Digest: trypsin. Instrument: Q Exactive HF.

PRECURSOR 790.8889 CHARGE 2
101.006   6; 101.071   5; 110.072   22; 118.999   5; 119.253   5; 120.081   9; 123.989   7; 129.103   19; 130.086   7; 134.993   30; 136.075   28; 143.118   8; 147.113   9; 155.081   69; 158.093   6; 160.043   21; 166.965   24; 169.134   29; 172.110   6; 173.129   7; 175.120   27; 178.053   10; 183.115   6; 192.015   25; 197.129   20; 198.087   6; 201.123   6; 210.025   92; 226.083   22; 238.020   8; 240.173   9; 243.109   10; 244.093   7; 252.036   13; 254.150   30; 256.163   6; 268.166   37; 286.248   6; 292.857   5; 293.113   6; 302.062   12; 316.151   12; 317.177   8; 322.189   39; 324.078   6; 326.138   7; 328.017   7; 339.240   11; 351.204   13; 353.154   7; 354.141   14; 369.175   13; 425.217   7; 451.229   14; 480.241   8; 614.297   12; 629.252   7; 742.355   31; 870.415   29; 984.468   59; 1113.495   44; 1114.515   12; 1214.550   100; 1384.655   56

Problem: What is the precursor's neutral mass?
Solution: That works out to 1579.763 Da: (m/z − 1.00728) × 2.

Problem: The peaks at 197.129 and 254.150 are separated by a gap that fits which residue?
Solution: The residue mass of glycine (G) is 57.021, which matches the gap of 57.021.

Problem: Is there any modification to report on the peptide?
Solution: Nope.

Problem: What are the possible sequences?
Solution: VPGLTENQQYEFR, very high

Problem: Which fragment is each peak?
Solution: y1 = 175.120, y2 = 322.189, y3 = 451.229, y4 = 614.297, y5 = 742.355, y6 = 870.415, y7 = 984.468, y8 = 1113.495, y9 = 1214.550, y11 = 1384.655, b2 = 197.129, b3 = 254.150, y1-NH3 = 158.093, a2 = 169.134, internal PG = 155.081, internal EN-H2O = 226.083, internal NQ = 243.109, internal EN = 244.093, internal PGL = 268.166, internal YE = 293.113, Q immonium = 101.071, F immonium = 120.081, Y immonium = 136.075

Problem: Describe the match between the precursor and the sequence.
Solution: +0.1 ppm, based on a calculated m/z of 790.8888.